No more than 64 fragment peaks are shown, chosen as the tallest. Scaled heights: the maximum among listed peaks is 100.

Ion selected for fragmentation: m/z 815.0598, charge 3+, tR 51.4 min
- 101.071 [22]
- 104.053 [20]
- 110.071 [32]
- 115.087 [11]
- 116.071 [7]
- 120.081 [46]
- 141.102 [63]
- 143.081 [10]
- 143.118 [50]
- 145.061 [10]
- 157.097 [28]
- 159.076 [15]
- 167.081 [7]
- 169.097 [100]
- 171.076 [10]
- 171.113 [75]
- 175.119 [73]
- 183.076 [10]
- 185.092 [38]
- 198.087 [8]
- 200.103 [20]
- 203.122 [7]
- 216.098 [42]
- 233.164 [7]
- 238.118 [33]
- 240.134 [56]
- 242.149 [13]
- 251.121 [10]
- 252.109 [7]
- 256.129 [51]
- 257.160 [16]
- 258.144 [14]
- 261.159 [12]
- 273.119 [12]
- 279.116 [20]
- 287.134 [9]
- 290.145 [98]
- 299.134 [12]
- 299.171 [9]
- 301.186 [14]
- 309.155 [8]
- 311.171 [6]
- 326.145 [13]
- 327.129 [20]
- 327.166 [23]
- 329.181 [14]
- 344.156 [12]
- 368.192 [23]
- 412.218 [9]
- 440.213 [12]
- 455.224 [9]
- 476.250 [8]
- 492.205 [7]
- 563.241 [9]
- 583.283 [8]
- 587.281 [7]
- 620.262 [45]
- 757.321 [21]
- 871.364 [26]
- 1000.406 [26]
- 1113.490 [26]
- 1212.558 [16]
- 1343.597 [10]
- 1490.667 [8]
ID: VASPAAQSGAIFMVIENHGASDDR (0.95); or VASAPAQSGAIFMVIENHGASDDR (0.05)
Two adjacent residues could be the other way round.
Mods: none
Molecular formula: C103H163N31O36S
Calculated monoisotopic mass: 2442.1598 Da
Intensity explained: 88%
Stretches of unproven order: V1-A2, P4-I11, S21-D22
Ion assignments (best match): y1 at 175.119 | y2 at 290.145 | y4 at 492.205 | y5 at 563.241 | y6 at 620.262 | y7 at 757.321 | y8 at 871.364 | y9 at 1000.406 | y10 at 1113.490 | y11 at 1212.558 | y12 at 1343.597 | y13 at 1490.667 | b2 at 171.113 | b3 at 258.144 | y2-NH3 at 273.119 | b3-H2O at 240.134 | a2 at 143.118 | int. AA-CO at 115.087 | int. PA-CO at 141.102 | int. AA at 143.081 | int. SG at 145.061 | int. SP-CO at 157.097 | int. AS at 159.076 | int. SP-H2O at 167.081 | int. PA at 169.097 | int. SP at 185.092 | int. QS-H2O at 198.087 | int. AQ at 200.103 | int. QS at 216.098 | int. IF-CO at 233.164 | int. ASP-H2O at 238.118 | int. GAI at 242.149 | int. FM-CO at 251.121 | int. NH at 252.109 | int. ASP at 256.129 | int. IF at 261.159 | int. FM at 279.116 | int. AQS at 287.134 | int. ASPA at 327.166 | int. SGAI at 329.181 | int. AQSG at 344.156 | int. PAAQ at 368.192 | int. PAAQS at 455.224 | imm. Q at 101.071 | imm. M at 104.053 | imm. H at 110.071 | imm. F at 120.081

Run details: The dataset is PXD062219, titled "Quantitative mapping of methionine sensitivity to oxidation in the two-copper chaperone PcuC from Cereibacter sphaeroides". The specimen is from Cereibacter sphaeroides. Proteins were digested with trypsin. Tandem mass spectra were obtained on Q Exactive.